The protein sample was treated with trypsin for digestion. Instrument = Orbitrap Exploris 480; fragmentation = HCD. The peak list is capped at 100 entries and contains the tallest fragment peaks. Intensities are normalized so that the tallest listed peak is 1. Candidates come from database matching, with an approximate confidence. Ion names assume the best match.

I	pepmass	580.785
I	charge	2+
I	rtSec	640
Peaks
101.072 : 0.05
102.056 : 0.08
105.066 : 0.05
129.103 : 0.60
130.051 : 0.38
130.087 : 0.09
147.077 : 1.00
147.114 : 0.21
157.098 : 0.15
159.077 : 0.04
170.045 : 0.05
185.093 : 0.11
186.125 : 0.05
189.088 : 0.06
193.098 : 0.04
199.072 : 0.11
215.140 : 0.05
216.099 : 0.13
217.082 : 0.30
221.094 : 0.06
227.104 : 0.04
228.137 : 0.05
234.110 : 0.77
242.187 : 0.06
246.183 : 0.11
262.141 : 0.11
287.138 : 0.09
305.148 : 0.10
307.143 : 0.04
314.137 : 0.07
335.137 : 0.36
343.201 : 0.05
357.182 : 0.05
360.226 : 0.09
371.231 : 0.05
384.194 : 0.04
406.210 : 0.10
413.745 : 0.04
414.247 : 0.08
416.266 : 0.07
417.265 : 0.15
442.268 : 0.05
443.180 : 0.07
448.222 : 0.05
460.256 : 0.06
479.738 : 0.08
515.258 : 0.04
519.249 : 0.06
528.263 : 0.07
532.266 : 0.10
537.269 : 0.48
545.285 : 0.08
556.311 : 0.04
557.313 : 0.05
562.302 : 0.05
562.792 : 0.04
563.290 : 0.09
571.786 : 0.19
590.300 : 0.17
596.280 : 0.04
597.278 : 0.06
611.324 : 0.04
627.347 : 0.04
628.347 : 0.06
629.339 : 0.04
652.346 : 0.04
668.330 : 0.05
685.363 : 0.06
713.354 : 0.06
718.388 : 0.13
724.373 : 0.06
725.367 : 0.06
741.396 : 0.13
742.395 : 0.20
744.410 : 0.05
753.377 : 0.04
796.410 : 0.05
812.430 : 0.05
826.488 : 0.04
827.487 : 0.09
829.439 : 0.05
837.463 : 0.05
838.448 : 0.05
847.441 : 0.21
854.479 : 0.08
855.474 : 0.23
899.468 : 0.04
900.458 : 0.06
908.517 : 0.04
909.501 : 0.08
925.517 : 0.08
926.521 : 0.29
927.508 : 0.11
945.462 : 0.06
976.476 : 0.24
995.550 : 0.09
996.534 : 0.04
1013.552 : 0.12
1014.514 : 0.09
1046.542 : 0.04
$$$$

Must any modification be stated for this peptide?
No modification to report.

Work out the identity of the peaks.
102.056 is imm E, 129.103 is y1-H2O, 130.087 is y1-NH3, 147.114 is y1, 157.098 is a2, 185.093 is b2, 262.141 is y2, 287.138 is y5-NH3++, 314.137 is b3, 357.182 is b7++, 443.180 is b4, 448.222 is y3, 479.738 is y8-H2O++, 519.249 is y4, 528.263 is y9-H2O++, 537.269 is y9++, 571.786 is precursor-H2O++, 590.300 is y5, 713.354 is b7, 718.388 is y6, 829.439 is y7-H2O, 847.441 is y7, 976.476 is y8

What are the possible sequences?
SPEEKAAWDK (99%)

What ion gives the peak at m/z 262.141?
Peak m/z 262.141 -> y2: the last 2 residues (DK), charge 1+.

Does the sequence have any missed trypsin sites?
1, after K5.

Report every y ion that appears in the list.
y1, y2, y3, y4, y5, y6, y7, y8 and y9.